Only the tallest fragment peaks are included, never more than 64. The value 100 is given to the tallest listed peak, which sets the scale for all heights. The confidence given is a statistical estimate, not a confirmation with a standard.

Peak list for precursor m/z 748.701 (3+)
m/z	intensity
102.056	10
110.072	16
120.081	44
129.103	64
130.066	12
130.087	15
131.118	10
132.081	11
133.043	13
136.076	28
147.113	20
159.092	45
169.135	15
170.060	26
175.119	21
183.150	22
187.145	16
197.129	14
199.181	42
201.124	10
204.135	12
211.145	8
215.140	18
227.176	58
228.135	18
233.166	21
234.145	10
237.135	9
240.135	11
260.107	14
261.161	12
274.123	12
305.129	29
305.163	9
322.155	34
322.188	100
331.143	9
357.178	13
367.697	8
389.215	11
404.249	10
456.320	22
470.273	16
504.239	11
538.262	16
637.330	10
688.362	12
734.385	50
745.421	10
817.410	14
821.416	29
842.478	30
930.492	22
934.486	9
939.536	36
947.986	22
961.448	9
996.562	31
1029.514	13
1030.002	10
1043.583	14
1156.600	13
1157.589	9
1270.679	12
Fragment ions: y2 at 322.188, y6 at 734.385, imm. W at 159.092, imm. F at 120.081, a2 at 322.155, y7 at 821.416, imm. Y at 136.076, y16^2+ at 947.986, y1 at 175.119, y4 at 538.262, y17^2+ at 1029.514, imm. C(cam) at 133.043, imm. E at 102.056, y5 at 637.330, y2-NH3 at 305.163, y6^2+ at 367.697
Best hit: WYAARPIYC(+57.02)ELSPVTDFR, 99%
Mods: carbamidomethylation on C9
Calculated monoisotopic mass: 2243.0834 Da
Bond coverage: 8 of 17
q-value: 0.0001
Protein match: Splicing factor U2AF 23 kDa subunit (NCU03261, V5IPX9)
Residues: 127-144
Organism: Neurospora crassa
Measured neutral mass: 2243.081 Da

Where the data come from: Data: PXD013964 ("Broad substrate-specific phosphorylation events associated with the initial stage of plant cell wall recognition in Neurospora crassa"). The sample under study is from Neurospora crassa. Sample details: strain: FGSC 2489; genotype: wild type; medium: Vogel's salts, pre-grown on 2% sucrose; treatment: D-xylose; dose: 2 mM; time: 2 minute. Cleavage enzyme: trypsin. Instrument = Q Exactive.